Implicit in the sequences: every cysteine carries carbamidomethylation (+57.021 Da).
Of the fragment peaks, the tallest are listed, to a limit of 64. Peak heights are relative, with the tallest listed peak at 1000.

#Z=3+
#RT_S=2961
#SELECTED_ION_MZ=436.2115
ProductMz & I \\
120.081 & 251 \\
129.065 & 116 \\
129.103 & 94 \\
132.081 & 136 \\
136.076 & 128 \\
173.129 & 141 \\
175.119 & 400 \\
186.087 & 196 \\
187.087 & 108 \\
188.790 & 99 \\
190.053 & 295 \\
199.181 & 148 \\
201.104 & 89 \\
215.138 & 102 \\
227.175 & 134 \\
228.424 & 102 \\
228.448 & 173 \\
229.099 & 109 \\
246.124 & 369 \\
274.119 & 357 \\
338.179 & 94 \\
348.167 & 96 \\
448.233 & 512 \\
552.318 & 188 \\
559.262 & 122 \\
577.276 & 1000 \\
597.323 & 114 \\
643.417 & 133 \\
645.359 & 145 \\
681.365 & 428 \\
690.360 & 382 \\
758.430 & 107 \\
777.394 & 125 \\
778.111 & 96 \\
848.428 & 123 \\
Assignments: 175.119 y1, 448.233 y3, 577.276 y4, 690.360 y5, 777.394 y6, 848.428 y7, 274.119 b2, 559.262 y4-H2O, 246.124 a2, 186.087 int(GQ)
Interpretation: SWGQASLECLR (99%)
Modified residues: only the fixed ones | Chemical formula: C55H87N17O18S | Theoretical neutral mass: 1305.6136 Da | Intensity explained: 50% | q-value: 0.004 | Organism: Rattus norvegicus

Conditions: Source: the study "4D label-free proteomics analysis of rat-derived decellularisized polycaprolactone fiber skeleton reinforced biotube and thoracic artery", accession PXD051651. The sample was taken from Rattus norvegicus. Proteolytic enzyme: trypsin. The fragmentation method was HCD, and the measurements were made on Orbitrap Fusion.